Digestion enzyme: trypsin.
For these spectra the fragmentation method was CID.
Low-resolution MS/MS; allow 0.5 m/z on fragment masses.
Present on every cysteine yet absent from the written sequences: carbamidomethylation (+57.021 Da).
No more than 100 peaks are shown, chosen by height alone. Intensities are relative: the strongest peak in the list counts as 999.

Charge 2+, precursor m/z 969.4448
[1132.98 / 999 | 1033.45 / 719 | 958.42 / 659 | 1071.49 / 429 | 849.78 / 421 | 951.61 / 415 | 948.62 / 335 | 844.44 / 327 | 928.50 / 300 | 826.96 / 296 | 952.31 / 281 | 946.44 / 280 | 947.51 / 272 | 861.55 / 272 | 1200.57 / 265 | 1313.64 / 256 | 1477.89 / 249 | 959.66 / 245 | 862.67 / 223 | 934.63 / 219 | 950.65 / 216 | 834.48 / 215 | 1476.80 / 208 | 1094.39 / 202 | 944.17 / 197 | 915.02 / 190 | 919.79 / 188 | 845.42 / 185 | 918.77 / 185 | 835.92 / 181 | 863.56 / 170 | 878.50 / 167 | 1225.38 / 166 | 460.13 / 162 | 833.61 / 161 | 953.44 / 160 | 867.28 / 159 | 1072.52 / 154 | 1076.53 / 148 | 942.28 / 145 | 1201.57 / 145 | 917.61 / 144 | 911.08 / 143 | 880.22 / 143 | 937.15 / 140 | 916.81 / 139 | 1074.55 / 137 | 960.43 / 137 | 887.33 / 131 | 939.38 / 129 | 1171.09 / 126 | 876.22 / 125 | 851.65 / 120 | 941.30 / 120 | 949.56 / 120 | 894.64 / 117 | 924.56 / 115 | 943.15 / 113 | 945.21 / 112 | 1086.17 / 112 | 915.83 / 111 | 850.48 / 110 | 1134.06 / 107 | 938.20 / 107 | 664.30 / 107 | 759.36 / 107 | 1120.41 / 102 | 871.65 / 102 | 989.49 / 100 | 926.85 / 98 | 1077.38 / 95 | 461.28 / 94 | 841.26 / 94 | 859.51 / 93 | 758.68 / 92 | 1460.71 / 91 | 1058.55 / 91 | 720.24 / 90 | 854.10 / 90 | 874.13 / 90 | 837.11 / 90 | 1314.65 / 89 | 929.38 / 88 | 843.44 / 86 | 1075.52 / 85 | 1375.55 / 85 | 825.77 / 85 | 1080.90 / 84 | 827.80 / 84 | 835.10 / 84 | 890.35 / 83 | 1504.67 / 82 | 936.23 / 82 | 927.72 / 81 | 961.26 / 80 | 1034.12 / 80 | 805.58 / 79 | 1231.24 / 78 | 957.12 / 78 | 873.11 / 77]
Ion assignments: 844.44 is y8+, 958.42 is y9+ +N, 1071.49 is y10+ +I, 1200.57 is y11+ +E, 1313.64 is y12+ +L, 1460.71 is y13+ +M[+15.9949], 861.55 is y15++ +CT, 867.28 is b7+, 1094.39 is b9+ +IN, 1375.55 is b12+ +PLA, 1504.67 is b13+ +E, 460.13 is b4-H2O+, 720.24 is b6-H2O+, 845.42 is y8+ 13C, 1072.52 is y10+ 13C, 1201.57 is y11+ 13C, 1314.65 is y12+ 13C
Shortlist:
1) TDCTM[+15.9949]LEINPLAETADK, almost certain, 99%
Mods: oxidation on M5
Precursor neutral mass: 1936.875 Da
Stretches of unproven order: T1-D2, C3-T4, P10-A12, T14-K17